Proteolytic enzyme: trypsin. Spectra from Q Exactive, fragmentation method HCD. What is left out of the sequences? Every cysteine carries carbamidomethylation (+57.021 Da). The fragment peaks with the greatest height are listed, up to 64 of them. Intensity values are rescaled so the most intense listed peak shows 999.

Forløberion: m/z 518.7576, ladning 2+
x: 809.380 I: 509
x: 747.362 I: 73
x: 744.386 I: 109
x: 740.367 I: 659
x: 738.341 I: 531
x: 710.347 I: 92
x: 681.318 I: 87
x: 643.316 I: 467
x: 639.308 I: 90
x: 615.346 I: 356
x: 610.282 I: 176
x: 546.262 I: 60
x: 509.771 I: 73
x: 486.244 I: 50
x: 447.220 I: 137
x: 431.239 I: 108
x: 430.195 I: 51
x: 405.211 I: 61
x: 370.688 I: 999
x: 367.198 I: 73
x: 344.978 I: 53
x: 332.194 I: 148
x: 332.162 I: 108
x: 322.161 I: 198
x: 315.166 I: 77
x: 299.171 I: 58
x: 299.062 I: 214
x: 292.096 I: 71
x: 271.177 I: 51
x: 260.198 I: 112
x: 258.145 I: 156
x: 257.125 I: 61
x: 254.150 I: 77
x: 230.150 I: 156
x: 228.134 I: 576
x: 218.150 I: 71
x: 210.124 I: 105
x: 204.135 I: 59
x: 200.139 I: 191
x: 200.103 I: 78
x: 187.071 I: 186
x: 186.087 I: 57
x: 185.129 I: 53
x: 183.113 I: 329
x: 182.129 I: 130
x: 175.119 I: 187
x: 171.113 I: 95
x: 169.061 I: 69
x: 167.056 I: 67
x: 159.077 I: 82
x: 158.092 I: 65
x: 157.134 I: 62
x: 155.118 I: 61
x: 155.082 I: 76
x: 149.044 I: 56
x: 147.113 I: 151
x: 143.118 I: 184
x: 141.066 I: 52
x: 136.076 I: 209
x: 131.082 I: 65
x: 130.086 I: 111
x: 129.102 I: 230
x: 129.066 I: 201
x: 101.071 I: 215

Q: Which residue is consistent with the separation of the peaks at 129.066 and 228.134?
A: The gap equals 99.068 and corresponds to valine (V), which has a residue mass of 99.068.

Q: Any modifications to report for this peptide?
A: No, none to report.

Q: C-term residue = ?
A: K = lysine.

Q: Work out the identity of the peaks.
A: 101.071 a2; 129.066 b2; 129.102 y1-H2O; 130.086 y1-NH3; 136.076 immonium Y; 147.113 y1; 200.103 AGA internal; 200.139 a3; 210.124 b3-H2O; 218.150 y2; 228.134 b3; 271.177 a4; 299.171 b4; 315.166 y3-NH3; 332.162 y6-H2O^2+; 332.194 y3; 430.195 y4-NH3; 447.220 y4; 610.282 y5; 681.318 y6; 738.341 y7; 809.380 y8

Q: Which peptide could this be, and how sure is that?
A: GAVAGAYDNAK
Estimated probability: 99%
Runners-up: nothing close
Probable second peptide in the scan: SGM(ox)EPLTER (2+, m/z 518.24): 175.119 y1; 292.096 b3; 405.211 y3; 615.346 y5; 744.386 y6